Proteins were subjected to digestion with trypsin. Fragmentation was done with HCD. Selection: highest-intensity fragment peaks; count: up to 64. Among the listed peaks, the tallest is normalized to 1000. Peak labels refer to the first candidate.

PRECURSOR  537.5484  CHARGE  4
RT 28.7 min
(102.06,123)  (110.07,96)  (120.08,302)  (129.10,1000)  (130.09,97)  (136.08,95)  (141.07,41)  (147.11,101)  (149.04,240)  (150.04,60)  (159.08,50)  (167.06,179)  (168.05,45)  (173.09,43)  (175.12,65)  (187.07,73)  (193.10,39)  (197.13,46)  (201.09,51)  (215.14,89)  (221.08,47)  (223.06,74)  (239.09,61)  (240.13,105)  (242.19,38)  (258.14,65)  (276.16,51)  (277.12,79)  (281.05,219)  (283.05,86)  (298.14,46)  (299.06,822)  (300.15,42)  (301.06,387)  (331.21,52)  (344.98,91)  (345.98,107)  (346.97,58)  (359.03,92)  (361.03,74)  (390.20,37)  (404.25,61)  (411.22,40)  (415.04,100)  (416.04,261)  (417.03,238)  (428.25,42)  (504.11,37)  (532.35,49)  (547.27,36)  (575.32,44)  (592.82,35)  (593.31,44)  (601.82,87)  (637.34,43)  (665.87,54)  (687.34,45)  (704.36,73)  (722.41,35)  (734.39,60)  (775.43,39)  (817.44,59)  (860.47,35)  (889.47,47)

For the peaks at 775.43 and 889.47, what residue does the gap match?
With a residue mass of 114.04, asparagine (N) matches the gap of 114.04.

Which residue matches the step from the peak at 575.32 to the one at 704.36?
The separation is 129.04, consistent with glutamate (E) at residue mass 129.04.

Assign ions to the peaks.
y(1) 147.11
y(2) 276.16
y(3) 404.25
y(4) 532.35
y(6) 775.43
y(7) 889.47
y(10)^2 601.82
y(11)^2 665.87
y(12)^2 722.41
y(14)^2 860.47
b(4) 428.25
b(5) 575.32
b(6) 704.36
b(7) 817.44
y(1)-H2O 129.10
y(1)-NH3 130.09
y(2)-H2O 258.14
y(10)-H2O^2 592.82
y(10)-NH3^2 593.31
b(3)-NH3 298.14
b(4)-NH3 411.22
b(6)-NH3 687.34
internal GEI 300.15
internal EIF 390.20
imm E 102.06
imm F 120.08

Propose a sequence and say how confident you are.
KGEIFELKAELNNEKKEK [0.99]

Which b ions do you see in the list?
b4, b5, b6 and b7.

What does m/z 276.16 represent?
It is y(2) at m/z 276.16: the last 2 residues (EK), charge 1+.

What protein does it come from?
AP-2 complex subunit beta (AP2B1, P63010), residues 12 to 29.

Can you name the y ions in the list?
y1, y2, y3, y4, y6, y7, y10, y11, y12 and y14.